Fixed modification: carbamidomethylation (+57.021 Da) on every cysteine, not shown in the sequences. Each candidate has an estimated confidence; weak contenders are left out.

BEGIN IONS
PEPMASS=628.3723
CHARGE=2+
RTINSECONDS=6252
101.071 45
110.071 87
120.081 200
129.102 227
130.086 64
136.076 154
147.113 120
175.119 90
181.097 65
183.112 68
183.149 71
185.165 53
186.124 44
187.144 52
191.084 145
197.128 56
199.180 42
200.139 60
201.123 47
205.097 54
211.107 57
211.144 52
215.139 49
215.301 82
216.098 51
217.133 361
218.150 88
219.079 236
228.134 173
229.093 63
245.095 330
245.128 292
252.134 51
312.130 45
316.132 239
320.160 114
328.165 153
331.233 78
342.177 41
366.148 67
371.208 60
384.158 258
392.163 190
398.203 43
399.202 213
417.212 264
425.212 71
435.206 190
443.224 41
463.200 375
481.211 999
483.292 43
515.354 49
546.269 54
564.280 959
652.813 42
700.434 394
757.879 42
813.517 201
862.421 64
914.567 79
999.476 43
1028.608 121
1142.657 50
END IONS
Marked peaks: 147.113 y1, 218.150 y2, 331.233 y3, 515.354 y5, 700.434 y7, 813.517 y8, 914.567 y9, 1028.608 y10, 1142.657 y11, 228.134 b2, 342.177 b3, 443.224 b4, 129.102 y1-H2O, 130.086 y1-NH3, 201.123 y2-NH3, 211.107 b2-NH3, 425.212 b4-H2O, 200.139 a2, 101.071 immonium Q
Candidate: INNTIGQALLAK, 99%
Mods: none | Chemical formula: C55H98N16O17 | Monoisotopic mass: 1254.7296 Da | Explained intensity: 22% | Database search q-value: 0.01 | Order not fixed by the main ion series: G6-Q7, A8-L9

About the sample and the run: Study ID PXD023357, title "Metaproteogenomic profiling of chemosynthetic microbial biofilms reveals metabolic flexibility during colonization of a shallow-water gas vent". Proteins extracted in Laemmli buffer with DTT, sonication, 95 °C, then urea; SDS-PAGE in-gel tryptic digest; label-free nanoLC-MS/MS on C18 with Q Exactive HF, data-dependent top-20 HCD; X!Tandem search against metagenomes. Experimental condition: organism: microbial mat metagenome (Epsilon- and Gammaproteobacteria); material: filamentous microbial biofilm; setting: shallow-water marine gas vent, about 3 m depth; extract: total protein, Laemmli buffer and urea, in-gel trypsin digest; method: label-free nanoLC-MS/MS, C18, Q Exactive HF, data-dependent acquisition. The digestion used trypsin.